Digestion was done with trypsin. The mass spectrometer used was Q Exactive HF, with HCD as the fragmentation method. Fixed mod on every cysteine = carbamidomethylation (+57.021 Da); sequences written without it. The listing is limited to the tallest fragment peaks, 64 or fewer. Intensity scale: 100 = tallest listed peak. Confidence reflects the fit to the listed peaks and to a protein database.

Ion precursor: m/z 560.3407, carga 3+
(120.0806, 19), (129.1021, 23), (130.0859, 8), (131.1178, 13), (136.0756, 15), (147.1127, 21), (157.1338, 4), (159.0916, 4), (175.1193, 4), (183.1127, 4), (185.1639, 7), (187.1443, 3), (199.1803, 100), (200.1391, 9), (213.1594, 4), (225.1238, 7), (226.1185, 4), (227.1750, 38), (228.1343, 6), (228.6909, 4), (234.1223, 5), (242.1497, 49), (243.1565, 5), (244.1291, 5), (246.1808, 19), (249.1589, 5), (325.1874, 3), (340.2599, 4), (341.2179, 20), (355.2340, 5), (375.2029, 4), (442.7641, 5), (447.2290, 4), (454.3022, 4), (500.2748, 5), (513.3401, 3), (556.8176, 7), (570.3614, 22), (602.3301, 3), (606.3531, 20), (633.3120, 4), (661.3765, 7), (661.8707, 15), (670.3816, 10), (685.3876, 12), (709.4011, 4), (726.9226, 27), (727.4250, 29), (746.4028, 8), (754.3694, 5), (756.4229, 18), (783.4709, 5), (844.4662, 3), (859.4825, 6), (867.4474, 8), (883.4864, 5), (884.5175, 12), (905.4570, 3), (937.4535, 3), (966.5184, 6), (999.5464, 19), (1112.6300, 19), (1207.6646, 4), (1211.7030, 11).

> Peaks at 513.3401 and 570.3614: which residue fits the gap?
Taking the difference yields 57.0213, in agreement with glycine (G), residue mass 57.0215.

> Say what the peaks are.
147.1127 -> y1 +K | 246.1808 -> y2 +V | 513.3401 -> y5 +PAV | 570.3614 -> y6 +G | 685.3876 -> y7 +D | 756.4229 -> y8 +A | 884.5175 -> y9 +K | 442.7641 -> y9++ | 999.5464 -> y10 +D | 500.2748 -> y10++ | 1112.6300 -> y11 +I | 556.8176 -> y11++ | 1211.7030 -> y12 +V | 606.3531 -> y12++ | 670.3816 -> y13++ +Q | 726.9226 -> y14++ +L | 783.4709 -> y15++ +I | 227.1750 -> b2 +LI | 340.2599 -> b3 +L | 129.1021 -> y1-H2O | 130.0859 -> y1-NH3 | 661.3765 -> y13-H2O++ | 661.8707 -> y13-NH3++ | 199.1803 -> a2 | 185.1639 -> int(VI-CO) | 200.1391 -> int(KA) | 213.1594 -> int(VI) | 226.1185 -> int(GPA) | 228.1343 -> int(QV) | 242.1497 -> int(LQ) | 244.1291 -> int(DK) | 325.1874 -> int(GPAV) | 341.2179 -> int(LQV) | 355.2340 -> int(ILQ) | 454.3022 -> int(ILQV) | 727.4250 -> y14++ 13C

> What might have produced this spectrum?
LILQVIDKADGPAVVK
Estimated confidence: 99%

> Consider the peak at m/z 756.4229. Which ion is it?
m/z 756.4229 represents y8, namely the last 8 residues (ADGPAVVK), charge 1+.